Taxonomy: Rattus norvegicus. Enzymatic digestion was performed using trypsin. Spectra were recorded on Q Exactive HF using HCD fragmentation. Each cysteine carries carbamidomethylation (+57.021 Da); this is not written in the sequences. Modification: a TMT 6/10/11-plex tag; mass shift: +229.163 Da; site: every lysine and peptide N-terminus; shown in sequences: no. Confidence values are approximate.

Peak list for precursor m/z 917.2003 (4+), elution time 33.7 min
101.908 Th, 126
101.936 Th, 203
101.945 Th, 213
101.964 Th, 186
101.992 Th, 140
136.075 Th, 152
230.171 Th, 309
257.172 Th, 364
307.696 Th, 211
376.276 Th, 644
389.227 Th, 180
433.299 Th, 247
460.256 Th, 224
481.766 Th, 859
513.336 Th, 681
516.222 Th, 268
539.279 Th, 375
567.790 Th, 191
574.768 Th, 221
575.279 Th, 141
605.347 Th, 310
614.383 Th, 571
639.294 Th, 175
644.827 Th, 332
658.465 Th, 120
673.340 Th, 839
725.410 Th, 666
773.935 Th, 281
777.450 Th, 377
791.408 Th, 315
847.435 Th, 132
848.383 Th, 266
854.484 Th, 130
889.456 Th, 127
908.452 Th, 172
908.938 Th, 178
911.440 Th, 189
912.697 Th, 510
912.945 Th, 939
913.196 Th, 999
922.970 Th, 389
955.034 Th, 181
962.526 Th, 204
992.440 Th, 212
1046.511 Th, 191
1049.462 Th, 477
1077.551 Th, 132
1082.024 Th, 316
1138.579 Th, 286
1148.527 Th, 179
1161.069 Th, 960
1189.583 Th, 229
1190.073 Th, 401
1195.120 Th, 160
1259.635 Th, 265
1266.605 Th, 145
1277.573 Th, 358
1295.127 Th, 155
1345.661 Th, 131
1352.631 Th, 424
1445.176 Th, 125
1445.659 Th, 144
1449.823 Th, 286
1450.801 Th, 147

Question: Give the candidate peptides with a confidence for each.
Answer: {"EESSGEGSGVEILANRPYTDGPGGN[+0.9840]GQYTHK": "secure, 99%"}

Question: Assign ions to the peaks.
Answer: y1 = 376.276, y2 = 513.336, y2^2+ = 257.172, y3 = 614.383, y3^2+ = 307.696, y4 = 777.450, y4^2+ = 389.227, y6 = 962.526, y6^2+ = 481.766, y7 = 1077.551, y7^2+ = 539.279, y8^2+ = 567.790, y10^2+ = 644.827, y11 = 1345.661, y11^2+ = 673.340, y15^2+ = 911.440, y17^2+ = 1046.511, y18^2+ = 1082.024, y19^2+ = 1138.579, y20^2+ = 1195.120, y21^2+ = 1259.635, b3 = 575.279, b6 = 848.383, b8 = 992.440, b9 = 1049.462, b10 = 1148.527, b11 = 1277.573, b16^2+ = 922.970, b20^2+ = 1161.069, b21^2+ = 1189.583, b23^2+ = 1266.605, b24^2+ = 1295.127, b25^2+ = 1352.631, b27^2+ = 1445.176, a2 = 460.256, prec-H2O^4+ = 912.697, prec-NH3^4+ = 912.945, immonium Y = 136.075, whole tag = 230.171, prec-NH3^4+ iso1 = 913.196